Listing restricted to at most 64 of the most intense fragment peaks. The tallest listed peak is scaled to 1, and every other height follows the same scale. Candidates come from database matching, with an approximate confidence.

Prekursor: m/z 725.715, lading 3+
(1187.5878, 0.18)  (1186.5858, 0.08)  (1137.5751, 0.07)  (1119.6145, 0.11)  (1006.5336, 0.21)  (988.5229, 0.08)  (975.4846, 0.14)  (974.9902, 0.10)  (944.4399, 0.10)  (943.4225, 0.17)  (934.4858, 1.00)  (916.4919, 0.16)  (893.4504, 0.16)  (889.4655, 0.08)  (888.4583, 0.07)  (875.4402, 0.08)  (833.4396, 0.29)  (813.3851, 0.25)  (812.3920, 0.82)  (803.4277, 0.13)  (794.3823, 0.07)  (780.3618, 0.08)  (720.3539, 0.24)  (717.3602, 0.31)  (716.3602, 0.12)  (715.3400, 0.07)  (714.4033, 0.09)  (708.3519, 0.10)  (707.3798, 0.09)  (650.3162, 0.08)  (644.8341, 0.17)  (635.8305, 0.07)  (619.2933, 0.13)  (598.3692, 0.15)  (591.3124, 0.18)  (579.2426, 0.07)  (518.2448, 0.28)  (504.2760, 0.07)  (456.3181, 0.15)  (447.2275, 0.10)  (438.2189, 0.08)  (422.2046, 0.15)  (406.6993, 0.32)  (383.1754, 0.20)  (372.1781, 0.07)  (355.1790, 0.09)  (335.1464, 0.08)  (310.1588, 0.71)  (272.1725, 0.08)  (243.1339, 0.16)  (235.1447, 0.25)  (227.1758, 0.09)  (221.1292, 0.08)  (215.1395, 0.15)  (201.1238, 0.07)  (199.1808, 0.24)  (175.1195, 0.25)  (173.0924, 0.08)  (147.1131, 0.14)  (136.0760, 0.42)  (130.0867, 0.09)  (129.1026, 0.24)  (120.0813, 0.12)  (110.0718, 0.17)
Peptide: LLPAGHSVSGSLLMPGHEASSK
Conf.: 0.90
Alternative assignments: n/a
Mods: none
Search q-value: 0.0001
Protein: Neugrin (NGRN, Q9NPE2)
Protein's organism: Homo sapiens
Precursor neutral mass: 2174.123 Da
Order not shown by the fragments: P3-S11, L13-M14, G16-S21
Annotation:
(1187.5878, 0.18)(?)  (1186.5858, 0.08)(?)  (1137.5751, 0.07)(?)  (1119.6145, 0.11)(b(12)+)  (1006.5336, 0.21)(b(11)+)  (988.5229, 0.08)(b(11)-H2O+)  (975.4846, 0.14)(y(20)++ iso1)  (974.9902, 0.10)(y(20)++)  (944.4399, 0.10)(?)  (943.4225, 0.17)(?)  (934.4858, 1.00)(?)  (916.4919, 0.16)(?)  (893.4504, 0.16)(?)  (889.4655, 0.08)(?)  (888.4583, 0.07)(?)  (875.4402, 0.08)(?)  (833.4396, 0.29)(?)  (813.3851, 0.25)(?)  (812.3920, 0.82)(y(8)+)  (803.4277, 0.13)(?)  (794.3823, 0.07)(y(8)-H2O+)  (780.3618, 0.08)(?)  (720.3539, 0.24)(?)  (717.3602, 0.31)(?)  (716.3602, 0.12)(?)  (715.3400, 0.07)(y(7)+)  (714.4033, 0.09)(?)  (708.3519, 0.10)(?)  (707.3798, 0.09)(?)  (650.3162, 0.08)(?)  (644.8341, 0.17)(?)  (635.8305, 0.07)(?)  (619.2933, 0.13)(?)  (598.3692, 0.15)(?)  (591.3124, 0.18)(?)  (579.2426, 0.07)(?)  (518.2448, 0.28)(?)  (504.2760, 0.07)(?)  (456.3181, 0.15)(?)  (447.2275, 0.10)(?)  (438.2189, 0.08)(?)  (422.2046, 0.15)(?)  (406.6993, 0.32)(y(8)++)  (383.1754, 0.20)(?)  (372.1781, 0.07)(?)  (355.1790, 0.09)(?)  (335.1464, 0.08)(?)  (310.1588, 0.71)(?)  (272.1725, 0.08)(?)  (243.1339, 0.16)(?)  (235.1447, 0.25)(?)  (227.1758, 0.09)(b(2)+)  (221.1292, 0.08)(?)  (215.1395, 0.15)(?)  (201.1238, 0.07)(?)  (199.1808, 0.24)(a(2)+)  (175.1195, 0.25)(?)  (173.0924, 0.08)(?)  (147.1131, 0.14)(y(1)+)  (136.0760, 0.42)(?)  (130.0867, 0.09)(y(1)-NH3+)  (129.1026, 0.24)(y(1)-H2O+)  (120.0813, 0.12)(?)  (110.0718, 0.17)(immonium H)

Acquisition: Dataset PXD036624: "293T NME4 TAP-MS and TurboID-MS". The sample material stems from Homo sapiens. Stable HEK293T cells expressing SFB-tagged or TurboID-fused NME4; membrane and soluble fractions pooled; affinity purification (TAP or streptavidin); SDS-PAGE gel bands in-gel trypsin digested; nano reverse-phase C18 LC-MS/MS on an Orbitrap. Sample conditions: strain: HEK293T; material: cells; treatment: bait: NME4. Enzymatic digestion was performed using trypsin. MS/MS on Q Exactive HF, fragmentation by HCD.